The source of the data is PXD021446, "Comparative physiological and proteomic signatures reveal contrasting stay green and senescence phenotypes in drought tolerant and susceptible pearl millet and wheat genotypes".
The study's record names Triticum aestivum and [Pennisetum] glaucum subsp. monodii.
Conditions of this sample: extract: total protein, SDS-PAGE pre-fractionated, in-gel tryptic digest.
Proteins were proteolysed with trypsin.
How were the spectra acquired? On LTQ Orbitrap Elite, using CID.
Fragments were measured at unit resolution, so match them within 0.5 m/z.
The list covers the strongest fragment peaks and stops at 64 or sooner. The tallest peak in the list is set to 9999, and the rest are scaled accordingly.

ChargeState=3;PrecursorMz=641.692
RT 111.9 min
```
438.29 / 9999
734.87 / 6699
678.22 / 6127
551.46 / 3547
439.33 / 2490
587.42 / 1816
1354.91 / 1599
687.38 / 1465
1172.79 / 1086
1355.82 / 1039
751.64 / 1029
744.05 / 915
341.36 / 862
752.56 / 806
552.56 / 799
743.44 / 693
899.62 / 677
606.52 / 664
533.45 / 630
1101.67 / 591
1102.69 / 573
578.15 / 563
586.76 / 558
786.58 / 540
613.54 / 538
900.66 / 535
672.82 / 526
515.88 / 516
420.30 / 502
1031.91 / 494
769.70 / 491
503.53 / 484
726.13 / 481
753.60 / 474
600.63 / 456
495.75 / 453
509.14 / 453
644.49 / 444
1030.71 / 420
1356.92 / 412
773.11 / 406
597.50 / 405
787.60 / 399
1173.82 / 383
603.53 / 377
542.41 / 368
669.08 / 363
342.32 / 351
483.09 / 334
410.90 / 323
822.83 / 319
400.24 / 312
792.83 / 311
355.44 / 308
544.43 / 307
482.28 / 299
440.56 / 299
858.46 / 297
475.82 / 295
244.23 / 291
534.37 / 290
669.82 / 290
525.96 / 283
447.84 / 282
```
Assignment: LGGTASLADLMAALSLPPPK
Posterior probability: 0.99
Mods: none | Formula: C86H147N21O26S | Calculated monoisotopic mass: 1922.0547 Da | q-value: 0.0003 | Residues whose order the peaks leave open: L1-D9, L14-S15, P18-K20
Peak annotations: y3 341.36 | y4 438.29 | y4 iso1 439.33 | b11(2+) 515.88 | y5-18 533.45 | y5-18 iso1 534.37 | b12-18(2+) 542.41 | y5 551.46 | y5 iso1 552.56 | b15-18(2+) 678.22 | b16-18(2+) 734.87 | y7 751.64 | b9 786.58 | b10 899.62 | b11 1030.71 | b12 1101.67 | b13 1172.79 | b13 iso1 1173.82 | b15-18 1354.91 | b15-18 iso1 1355.82